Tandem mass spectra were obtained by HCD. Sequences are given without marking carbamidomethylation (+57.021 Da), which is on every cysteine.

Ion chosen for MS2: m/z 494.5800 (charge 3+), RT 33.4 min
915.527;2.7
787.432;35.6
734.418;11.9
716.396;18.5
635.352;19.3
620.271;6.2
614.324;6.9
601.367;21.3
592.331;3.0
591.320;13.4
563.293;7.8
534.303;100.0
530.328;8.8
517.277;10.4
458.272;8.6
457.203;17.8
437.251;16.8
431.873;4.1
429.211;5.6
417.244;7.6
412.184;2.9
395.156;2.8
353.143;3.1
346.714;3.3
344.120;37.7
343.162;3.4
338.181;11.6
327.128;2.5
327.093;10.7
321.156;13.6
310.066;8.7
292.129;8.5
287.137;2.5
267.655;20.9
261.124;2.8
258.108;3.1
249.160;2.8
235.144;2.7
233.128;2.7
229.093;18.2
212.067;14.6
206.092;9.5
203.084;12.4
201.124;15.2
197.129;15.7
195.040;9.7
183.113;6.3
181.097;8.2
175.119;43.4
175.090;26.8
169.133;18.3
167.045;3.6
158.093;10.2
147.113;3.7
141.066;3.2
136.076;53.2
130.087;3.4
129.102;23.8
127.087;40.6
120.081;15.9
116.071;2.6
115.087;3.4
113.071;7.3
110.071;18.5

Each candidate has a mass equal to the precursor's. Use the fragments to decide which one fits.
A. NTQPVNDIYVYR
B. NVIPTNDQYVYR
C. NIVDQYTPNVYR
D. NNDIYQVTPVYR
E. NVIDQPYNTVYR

Option D, NNDIYQVTPVYR. The b and y ion matches total 3 for A, 3 for B, 3 for C, 11 for D and 3 for E.

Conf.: 0.90
Assignments:
m/z 175.119: y1 +R
m/z 338.181: y2 +Y
m/z 437.251: y3 +V
m/z 534.303: y4 +P
m/z 267.655: y4++
m/z 635.352: y5 +T
m/z 734.418: y6 +V
m/z 229.093: b2 +NN
m/z 344.120: b3 +D
m/z 457.203: b4 +I
m/z 620.271: b5 +Y
m/z 158.093: y1-NH3
m/z 321.156: y2-NH3
m/z 517.277: y4-NH3
m/z 212.067: b2-NH3
m/z 327.093: b3-NH3
m/z 429.211: a4
m/z 169.133: internal-PV-CO
m/z 183.113: internal-VT-H2O
m/z 197.129: internal-PV
m/z 201.124: internal-VT
m/z 292.129: internal-YQ
m/z 343.162: internal-NDI
m/z 136.076: immonium Y